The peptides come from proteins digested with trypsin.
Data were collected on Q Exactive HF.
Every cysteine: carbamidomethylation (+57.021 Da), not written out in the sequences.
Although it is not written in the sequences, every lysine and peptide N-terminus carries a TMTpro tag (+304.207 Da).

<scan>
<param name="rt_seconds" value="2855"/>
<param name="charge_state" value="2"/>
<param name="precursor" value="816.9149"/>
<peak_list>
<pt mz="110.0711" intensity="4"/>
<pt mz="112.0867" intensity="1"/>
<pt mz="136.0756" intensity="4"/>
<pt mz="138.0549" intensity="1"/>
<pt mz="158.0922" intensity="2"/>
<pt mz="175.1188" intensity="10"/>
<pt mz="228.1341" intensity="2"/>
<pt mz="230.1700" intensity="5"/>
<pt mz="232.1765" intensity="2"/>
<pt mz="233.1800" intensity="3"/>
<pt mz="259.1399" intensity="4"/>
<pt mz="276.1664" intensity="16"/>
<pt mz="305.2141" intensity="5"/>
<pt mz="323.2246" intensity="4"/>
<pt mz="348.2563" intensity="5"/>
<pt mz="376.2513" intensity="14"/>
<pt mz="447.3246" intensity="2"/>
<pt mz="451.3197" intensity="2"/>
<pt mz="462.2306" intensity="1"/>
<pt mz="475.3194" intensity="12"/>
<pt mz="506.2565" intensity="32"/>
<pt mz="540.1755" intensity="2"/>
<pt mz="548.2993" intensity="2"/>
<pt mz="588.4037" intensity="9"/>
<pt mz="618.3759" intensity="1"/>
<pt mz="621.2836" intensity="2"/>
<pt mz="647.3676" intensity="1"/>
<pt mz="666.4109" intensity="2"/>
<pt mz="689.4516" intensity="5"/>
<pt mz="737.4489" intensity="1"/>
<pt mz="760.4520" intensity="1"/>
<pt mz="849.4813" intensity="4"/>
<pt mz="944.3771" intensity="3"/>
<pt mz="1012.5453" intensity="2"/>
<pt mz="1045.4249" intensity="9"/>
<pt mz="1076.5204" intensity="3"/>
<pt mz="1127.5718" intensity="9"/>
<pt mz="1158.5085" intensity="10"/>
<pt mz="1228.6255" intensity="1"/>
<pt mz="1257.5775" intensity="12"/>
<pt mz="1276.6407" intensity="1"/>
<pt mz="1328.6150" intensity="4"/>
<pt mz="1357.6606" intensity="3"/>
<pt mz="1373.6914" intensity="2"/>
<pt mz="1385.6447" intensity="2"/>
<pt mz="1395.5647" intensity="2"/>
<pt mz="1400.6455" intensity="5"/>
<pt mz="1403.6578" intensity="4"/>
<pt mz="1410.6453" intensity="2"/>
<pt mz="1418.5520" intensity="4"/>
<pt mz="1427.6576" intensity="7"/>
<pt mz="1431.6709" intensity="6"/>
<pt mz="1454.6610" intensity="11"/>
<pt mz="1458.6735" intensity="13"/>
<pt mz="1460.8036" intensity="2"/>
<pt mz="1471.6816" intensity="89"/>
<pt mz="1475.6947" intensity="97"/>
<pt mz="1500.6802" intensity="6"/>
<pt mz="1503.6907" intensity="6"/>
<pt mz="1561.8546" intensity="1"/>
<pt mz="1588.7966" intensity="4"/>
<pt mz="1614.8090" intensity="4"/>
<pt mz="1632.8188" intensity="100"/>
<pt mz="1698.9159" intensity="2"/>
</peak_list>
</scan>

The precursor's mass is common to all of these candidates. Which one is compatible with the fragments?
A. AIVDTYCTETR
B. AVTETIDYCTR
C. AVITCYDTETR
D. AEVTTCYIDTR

C = AVITCYDTETR. Matches (b and y ions) = 10 for A, 7 for B, 17 for C and 5 for D.

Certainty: near certain, 99%
Fragment ions: 112.0867 = immonium R-NH3 | 136.0756 = immonium Y | 158.0922 = y1-NH3 | 175.1188 = y1 | 259.1399 = y2-NH3 | 276.1664 = y2 | 305.2141 = tag ion | 348.2563 = a1 | 376.2513 = b1 | 447.3246 = a2 | 475.3194 = b2 | 506.2565 = y4 | 540.1755 = int(TCYD) | 588.4037 = b3 | 621.2836 = y5 | 689.4516 = b4 | 849.4813 = b5 | 944.3771 = y7 | 1012.5453 = b6 | 1045.4249 = y8 | 1127.5718 = b7 | 1158.5085 = y9 | 1228.6255 = b8 | 1257.5775 = y10 | 1357.6606 = b9 | 1632.8188 = prec